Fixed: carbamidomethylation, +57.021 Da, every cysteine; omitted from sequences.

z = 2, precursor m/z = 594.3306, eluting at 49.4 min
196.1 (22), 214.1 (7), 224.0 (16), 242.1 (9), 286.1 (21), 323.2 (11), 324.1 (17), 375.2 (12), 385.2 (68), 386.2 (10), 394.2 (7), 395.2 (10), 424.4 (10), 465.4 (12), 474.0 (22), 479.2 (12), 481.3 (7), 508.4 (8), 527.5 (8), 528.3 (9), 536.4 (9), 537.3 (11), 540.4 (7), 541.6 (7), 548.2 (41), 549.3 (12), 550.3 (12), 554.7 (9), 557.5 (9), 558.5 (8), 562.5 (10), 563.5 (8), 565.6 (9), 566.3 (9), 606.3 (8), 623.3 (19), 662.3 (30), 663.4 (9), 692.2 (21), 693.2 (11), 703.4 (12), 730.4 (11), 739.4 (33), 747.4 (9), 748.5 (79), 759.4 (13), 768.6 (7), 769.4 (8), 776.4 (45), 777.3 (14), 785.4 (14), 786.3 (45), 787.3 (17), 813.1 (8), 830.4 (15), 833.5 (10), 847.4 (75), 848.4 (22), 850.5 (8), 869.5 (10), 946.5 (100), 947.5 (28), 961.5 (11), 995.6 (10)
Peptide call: QIVANNYPIR, 99%
Elemental formula: C53H86N16O15
Calculated mass: 1186.6459 Da
Mass error: +0.7 ppm
Share of listed intensity explained: 54%
Bond coverage: 6 of 9
Precursor neutral mass: 1186.647 Da
Order not shown by the fragments: Q1-I2, P8-R10
Ion assignments: 214.1 a2, 242.1 b2, 323.2 b3-H2O, 324.1 b3-NH3, 385.2 y3, 386.2 y3 iso1, 394.2 b4-H2O, 395.2 b4-NH3, 424.4 y7^2, 508.4 b5-H2O, 548.2 y4, 549.3 y4 iso1, 623.3 b6-NH3, 662.3 y5, 663.4 y5 iso1, 776.4 y6, 777.3 y6 iso1, 785.4 b7-H2O, 786.3 b7-NH3, 787.3 b7-NH3 iso1, 847.4 y7, 848.4 y7 iso1, 946.5 y8, 947.5 y8 iso1

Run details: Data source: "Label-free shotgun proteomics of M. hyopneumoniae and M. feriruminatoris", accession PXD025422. Organisms in this study: Mesomycoplasma hyopneumoniae 232 and Mycoplasma feriruminatoris. Recorded for this sample: strain: 232; material: cells; medium: Hayflick medium without glucose with 0.5% sodium pyruvate; time: 48 h growth. Proteolysis: trypsin. Instrument and fragmentation method: LTQ Orbitrap Velos, CID. The fragment scans are low resolution (about ±0.5 m/z).